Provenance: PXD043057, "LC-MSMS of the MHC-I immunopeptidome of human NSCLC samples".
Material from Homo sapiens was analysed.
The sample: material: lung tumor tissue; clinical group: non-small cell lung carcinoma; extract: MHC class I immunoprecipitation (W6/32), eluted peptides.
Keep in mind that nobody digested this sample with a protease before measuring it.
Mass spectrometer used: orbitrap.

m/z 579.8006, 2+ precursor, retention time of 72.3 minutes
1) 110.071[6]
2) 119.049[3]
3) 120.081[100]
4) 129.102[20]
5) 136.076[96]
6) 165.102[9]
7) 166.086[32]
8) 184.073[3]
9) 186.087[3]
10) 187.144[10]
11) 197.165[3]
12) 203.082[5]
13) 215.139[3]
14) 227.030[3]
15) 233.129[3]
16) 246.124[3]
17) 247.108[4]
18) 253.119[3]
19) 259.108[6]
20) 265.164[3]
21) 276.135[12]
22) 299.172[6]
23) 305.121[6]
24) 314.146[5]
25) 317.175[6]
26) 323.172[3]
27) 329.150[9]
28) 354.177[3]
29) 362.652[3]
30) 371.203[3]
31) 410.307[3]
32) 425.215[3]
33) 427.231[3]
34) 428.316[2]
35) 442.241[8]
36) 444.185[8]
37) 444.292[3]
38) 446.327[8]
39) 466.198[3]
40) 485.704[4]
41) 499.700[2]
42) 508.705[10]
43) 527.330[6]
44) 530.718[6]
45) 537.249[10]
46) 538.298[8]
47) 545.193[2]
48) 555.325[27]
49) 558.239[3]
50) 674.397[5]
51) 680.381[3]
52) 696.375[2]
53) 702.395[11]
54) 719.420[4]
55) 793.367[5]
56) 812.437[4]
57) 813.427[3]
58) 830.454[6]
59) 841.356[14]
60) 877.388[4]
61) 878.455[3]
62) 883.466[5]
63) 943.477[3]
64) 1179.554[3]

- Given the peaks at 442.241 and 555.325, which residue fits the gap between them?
  The residue matching the gap of 113.084 is leucine or isoleucine (L/I), residue mass 113.084.

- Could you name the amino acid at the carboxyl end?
  It is phenylalanine (F).

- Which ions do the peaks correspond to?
  y1 +F: 166.086
y2 +Y: 329.150
b3 +KQN: 371.203
b4 +A: 442.241
b5 +L: 555.325
b6 +F: 702.395
b7 +Q: 830.454
b3-NH3: 354.177
b4-NH3: 425.215
b5-NH3: 538.298
b7-H2O: 812.437
b7-NH3: 813.427
a5: 527.330
a6: 674.397
int(NA): 186.087
int(FQ): 276.135
int(NAL): 299.172
int(QNA): 314.146
int(QNAL): 427.231
imm. F: 120.081
imm. Y: 136.076

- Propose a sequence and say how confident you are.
  1) KQNALFQYF: 0.99